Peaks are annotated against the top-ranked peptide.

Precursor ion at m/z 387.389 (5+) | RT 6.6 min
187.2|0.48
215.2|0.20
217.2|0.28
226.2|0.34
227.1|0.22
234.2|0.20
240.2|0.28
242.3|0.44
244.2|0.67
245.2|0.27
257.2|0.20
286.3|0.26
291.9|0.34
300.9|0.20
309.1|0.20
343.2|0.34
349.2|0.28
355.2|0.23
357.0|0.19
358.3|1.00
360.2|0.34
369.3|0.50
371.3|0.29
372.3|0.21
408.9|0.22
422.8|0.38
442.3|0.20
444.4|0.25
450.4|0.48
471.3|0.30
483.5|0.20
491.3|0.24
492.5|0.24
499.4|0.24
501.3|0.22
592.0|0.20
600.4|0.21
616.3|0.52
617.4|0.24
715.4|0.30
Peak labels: 244.2 -> y2 +PK | 501.3 -> y4 +EK | 616.3 -> y5 +D | 286.3 -> b2 +RE | 343.2 -> b3 +G | 471.3 -> b4 +K | 600.4 -> b5 +E | 300.9 -> b5²⁺ | 422.8 -> b7²⁺ +DE | 226.2 -> y2-H2O | 355.2 -> y3-NH3 | 358.3 -> b6²⁺ or y6²⁺ | 715.4 -> y6 or b6 | 617.4 -> y5 M+1
Putative peptide: REGKEDEASTDVDEKPK - very high
Elemental formula: C78H129N23O34; Explained intensity: 42%; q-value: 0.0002; Precursor neutral mass: 1931.909 Da; Order not fixed by the main ion series: R1-E2, D6-E7, A8-V12, E14-K15, P16-K17

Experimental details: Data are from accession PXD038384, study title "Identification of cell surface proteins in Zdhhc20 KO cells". The sample comes from Mus musculus. Conditions of this sample: material: pancreatic cancer cells; genotype: wild type (parental); extract: cell surface biotinylation enrichment. Cleavage enzyme: trypsin. Fragment spectra were generated by HCD and measured on Orbitrap Fusion Lumos. Fragment masses are of low resolution, good to about 0.5 m/z.